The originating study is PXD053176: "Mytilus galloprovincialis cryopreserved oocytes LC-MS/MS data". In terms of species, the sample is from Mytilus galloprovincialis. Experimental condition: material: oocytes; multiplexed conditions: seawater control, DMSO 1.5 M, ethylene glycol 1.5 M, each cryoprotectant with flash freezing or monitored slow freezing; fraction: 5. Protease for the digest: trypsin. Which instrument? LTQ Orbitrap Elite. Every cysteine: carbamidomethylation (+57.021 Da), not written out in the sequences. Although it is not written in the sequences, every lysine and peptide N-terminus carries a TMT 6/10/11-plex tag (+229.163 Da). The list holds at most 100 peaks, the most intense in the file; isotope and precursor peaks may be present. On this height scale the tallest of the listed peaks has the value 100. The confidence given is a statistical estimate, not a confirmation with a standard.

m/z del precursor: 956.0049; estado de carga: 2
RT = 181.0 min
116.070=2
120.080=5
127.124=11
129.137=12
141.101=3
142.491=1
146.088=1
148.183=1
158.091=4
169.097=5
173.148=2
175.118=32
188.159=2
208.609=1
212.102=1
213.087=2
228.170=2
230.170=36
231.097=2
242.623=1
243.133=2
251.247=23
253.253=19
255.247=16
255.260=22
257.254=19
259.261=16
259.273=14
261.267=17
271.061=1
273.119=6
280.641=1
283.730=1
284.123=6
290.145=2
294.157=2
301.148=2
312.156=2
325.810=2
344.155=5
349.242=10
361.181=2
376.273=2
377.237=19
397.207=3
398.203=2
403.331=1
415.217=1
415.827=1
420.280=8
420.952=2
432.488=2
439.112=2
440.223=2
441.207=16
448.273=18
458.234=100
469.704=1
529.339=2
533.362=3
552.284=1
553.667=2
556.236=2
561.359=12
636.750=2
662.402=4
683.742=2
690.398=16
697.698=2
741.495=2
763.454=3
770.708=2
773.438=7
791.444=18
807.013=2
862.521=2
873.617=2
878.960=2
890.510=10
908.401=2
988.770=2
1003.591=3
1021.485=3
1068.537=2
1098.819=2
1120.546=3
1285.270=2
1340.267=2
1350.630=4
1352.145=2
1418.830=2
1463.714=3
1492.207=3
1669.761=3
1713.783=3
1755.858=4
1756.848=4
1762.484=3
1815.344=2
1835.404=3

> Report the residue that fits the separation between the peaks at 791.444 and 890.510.
A gap of 99.066 fits valine (V), residue mass 99.068.

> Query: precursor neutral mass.
That works out to 1909.995 Da: (m/z − 1.00728) × 2.

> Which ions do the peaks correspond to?
120.080 (Imm-F); 127.124 (tag reporter); 129.137 (tag reporter); 141.101 (int PA-CO); 158.091 (y1-NH3); 169.097 (int PA); 175.118 (y1); 213.087 (int DP); 230.170 (intact tag); 231.097 (int ET); 243.133 (int LE); 273.119 (y2-NH3); 284.123 (int DPA); 290.145 (y2); 344.155 (y3-NH3); 349.242 (a1); 361.181 (y3); 377.237 (b1); 415.217 (int ALET); 420.280 (a2); 440.223 (y4-H2O); 441.207 (y4-NH3); 448.273 (b2); 458.234 (y4); 533.362 (a3); 556.236 (y5-NH3); 561.359 (b3); 662.402 (a4); 690.398 (b4); 763.454 (a5); 773.438 (b5-H2O); 791.444 (b5); 862.521 (a6); 890.510 (b6); 908.401 (y8); 1003.591 (b7); 1021.485 (y9); 1120.546 (y10); 1350.630 (y12); 1463.714 (y13)

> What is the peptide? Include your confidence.
FALETVLFSTDPADR
Match probability: 99%

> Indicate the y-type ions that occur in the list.
y1, y2, y3, y4, y8, y9, y10, y12 and y13.

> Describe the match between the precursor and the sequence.
A theoretical m/z of 956.0067 puts the error at -1.9 ppm.